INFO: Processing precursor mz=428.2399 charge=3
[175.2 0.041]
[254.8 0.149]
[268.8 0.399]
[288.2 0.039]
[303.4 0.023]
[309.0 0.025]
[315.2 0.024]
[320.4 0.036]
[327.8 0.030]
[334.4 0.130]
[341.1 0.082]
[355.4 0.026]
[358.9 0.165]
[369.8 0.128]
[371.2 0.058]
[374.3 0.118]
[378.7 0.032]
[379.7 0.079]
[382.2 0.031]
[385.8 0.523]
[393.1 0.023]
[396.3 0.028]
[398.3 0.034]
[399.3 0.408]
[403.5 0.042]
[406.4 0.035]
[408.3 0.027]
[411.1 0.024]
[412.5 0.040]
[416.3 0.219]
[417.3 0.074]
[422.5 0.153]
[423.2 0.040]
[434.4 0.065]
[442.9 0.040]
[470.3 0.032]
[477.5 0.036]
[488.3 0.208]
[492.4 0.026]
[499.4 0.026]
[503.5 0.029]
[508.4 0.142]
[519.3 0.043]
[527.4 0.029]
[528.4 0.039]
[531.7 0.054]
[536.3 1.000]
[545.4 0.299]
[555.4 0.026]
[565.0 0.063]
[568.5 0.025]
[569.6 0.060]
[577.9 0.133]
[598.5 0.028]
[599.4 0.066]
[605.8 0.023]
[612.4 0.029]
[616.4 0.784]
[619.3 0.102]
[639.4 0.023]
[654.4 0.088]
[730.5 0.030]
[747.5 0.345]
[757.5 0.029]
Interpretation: RIEHMAEIRK (0.99)
Calculated mass: 1281.6976 Da | Precursor mass error: +0.2 ppm | Intensity explained: 61% | Cleavages seen: 5 of 9 | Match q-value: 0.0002
What each peak is: 268.8 b4++ | 334.4 b5++ | 369.8 b6++ | 374.3 y6++ | 382.2 b3-NH3 | 398.3 y3-H2O | 399.3 b3 | 416.3 y3 | 417.3 y3 isotope | 422.5 p-H2O+++ | 442.9 y7++ | 508.4 a4 | 519.3 b4-NH3 | 527.4 y4-H2O | 536.3 b4 | 545.4 y4 | 616.4 y5 | 747.5 y6

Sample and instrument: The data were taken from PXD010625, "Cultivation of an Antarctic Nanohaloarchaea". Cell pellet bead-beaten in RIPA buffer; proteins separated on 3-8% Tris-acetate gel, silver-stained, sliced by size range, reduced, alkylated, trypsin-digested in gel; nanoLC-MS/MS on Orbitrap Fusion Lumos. Experimental condition: run type: fraction series; organism: Candidatus Nanohaloarchaeum antarcticus with Halorubrum lacusprofundi (enrichment co-culture); material: cells (whole cell protein extract); extract: SDS-PAGE gel slice, in-gel trypsin digest; fraction: gel slice 52-95 kDa. The proteins underwent trypsin digestion. Note that the instrument was Orbitrap Fusion Lumos. Expect fragment mass errors of up to 0.5 m/z.